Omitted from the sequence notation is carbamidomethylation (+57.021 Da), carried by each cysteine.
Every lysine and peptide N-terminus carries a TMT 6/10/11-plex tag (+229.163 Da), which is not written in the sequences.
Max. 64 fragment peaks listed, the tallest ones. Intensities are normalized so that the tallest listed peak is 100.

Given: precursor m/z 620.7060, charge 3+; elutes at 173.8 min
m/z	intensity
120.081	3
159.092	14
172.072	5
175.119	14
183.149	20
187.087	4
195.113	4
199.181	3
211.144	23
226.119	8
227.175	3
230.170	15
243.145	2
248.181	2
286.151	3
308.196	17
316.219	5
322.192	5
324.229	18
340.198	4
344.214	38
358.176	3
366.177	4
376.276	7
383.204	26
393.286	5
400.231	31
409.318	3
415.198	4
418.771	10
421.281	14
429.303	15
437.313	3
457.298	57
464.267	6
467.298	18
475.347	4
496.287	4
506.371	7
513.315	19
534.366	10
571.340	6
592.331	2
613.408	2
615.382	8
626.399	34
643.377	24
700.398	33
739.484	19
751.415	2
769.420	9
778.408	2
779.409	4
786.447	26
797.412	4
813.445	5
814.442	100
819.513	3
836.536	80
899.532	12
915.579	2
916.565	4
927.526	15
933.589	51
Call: NLWGNLPPLLLPQR, 99%
PTMs: only the fixed ones
Formula: C85[13C]4H143N22[15N]O20
Precursor mass error: -1.2 ppm
Matched intensity: 89%
Cleavages seen: 12 of 13
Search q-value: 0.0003
Residues whose order the peaks leave open: P12-Q13
Fragment ions:
b5	814.442
y7	836.536
b2	457.298
y8	933.589
b1	344.214
y5	626.399
b4	700.398
y3	400.231
a5	786.447
y3-17	383.204
b3	643.377
internal LP	211.144
internal LP-28	183.149
y4	513.315
y6	739.484
y8^2	467.298
internal PLL	324.229
internal LPP	308.196
a2	429.303
intact tag	230.170
b6	927.526
internal LPPL	421.281
Imm-W	159.092
y1	175.119
a6	899.532
internal PPLLL	534.366
y7^2	418.771
a3	615.382
internal PQ	226.119
internal GN	172.072
a1	316.219
y8-17	916.565
y4-17	496.287
b5-17	797.412
internal PP	195.113
y2-17	286.151
internal LL	227.175
internal PLLL	437.313
internal LL-28	199.181
y7-17	819.513

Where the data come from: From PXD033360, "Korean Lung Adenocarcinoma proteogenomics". Species: Homo sapiens. Recorded for this sample: material: lung tissue; clinical group: never-smoker lung adenocarcinoma without EGFR or ALK alteration; extract: tryptic peptides, high-pH reversed-phase fraction, global proteome; fraction: 6. For digestion, trypsin was used. Peptides were fragmented with HCD and the spectra were recorded on Q Exactive.